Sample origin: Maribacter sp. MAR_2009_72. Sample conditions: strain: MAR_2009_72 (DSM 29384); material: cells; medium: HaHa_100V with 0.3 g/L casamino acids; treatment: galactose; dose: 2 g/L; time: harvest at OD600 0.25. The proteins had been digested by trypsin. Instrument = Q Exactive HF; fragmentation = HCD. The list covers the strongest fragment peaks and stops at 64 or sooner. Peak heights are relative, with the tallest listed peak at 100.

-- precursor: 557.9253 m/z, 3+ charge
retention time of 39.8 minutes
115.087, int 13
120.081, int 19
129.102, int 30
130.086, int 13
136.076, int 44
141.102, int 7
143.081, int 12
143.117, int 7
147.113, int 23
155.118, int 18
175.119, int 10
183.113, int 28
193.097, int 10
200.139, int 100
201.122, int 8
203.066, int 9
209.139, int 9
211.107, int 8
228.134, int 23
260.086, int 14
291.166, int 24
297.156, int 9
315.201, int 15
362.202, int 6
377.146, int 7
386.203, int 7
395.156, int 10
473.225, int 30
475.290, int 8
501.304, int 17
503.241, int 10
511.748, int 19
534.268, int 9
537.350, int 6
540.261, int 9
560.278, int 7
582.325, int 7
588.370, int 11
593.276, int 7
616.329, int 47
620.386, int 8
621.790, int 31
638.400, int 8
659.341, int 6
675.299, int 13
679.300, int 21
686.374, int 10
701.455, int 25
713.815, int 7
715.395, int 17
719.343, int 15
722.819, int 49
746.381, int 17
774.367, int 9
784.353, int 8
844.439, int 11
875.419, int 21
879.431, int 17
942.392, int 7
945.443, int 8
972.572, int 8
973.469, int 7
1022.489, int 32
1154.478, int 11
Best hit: NLSDGYFESRPDGSK
Probability correct: 0.99
Next best: n/a
Modifications: none; Formula: C71H106N20O27; Precursor mass error: +0.3 ppm; Matched intensity: 55%; Neutral mass: 1670.754 Da; Residues whose order the peaks leave open: N1-L2, P11-D12, G13-S14
Fragment assignments:
115.087, int 13 (?)
120.081, int 19 (imm F)
129.102, int 30 (y1-H2O)
130.086, int 13 (y1-NH3)
136.076, int 44 (imm Y)
141.102, int 7 (?)
143.081, int 12 (?)
143.117, int 7 (?)
147.113, int 23 (y1)
155.118, int 18 (?)
175.119, int 10 (?)
183.113, int 28 (LS-H2O internal)
193.097, int 10 (?)
200.139, int 100 (a2)
201.122, int 8 (LS internal)
203.066, int 9 (SD internal)
209.139, int 9 (?)
211.107, int 8 (b2-NH3)
228.134, int 23 (b2)
260.086, int 14 (SDG internal)
291.166, int 24 (y3)
297.156, int 9 (b3-H2O)
315.201, int 15 (?)
362.202, int 6 (?)
377.146, int 7 (?)
386.203, int 7 (?)
395.156, int 10 (?)
473.225, int 30 (?)
475.290, int 8 (?)
501.304, int 17 (?)
503.241, int 10 (y5)
511.748, int 19 (y9++)
534.268, int 9 (?)
537.350, int 6 (?)
540.261, int 9 (?)
560.278, int 7 (?)
582.325, int 7 (?)
588.370, int 11 (?)
593.276, int 7 (y10++)
616.329, int 47 (?)
620.386, int 8 (?)
621.790, int 31 (y11++)
638.400, int 8 (?)
659.341, int 6 (y6)
675.299, int 13 (?)
679.300, int 21 (y12++)
686.374, int 10 (?)
701.455, int 25 (?)
713.815, int 7 (y13-H2O++)
715.395, int 17 (?)
719.343, int 15 (?)
722.819, int 49 (y13++)
746.381, int 17 (y7)
774.367, int 9 (?)
784.353, int 8 (?)
844.439, int 11 (?)
875.419, int 21 (y8)
879.431, int 17 (?)
942.392, int 7 (?)
945.443, int 8 (?)
972.572, int 8 (?)
973.469, int 7 (?)
1022.489, int 32 (y9)
1154.478, int 11 (?)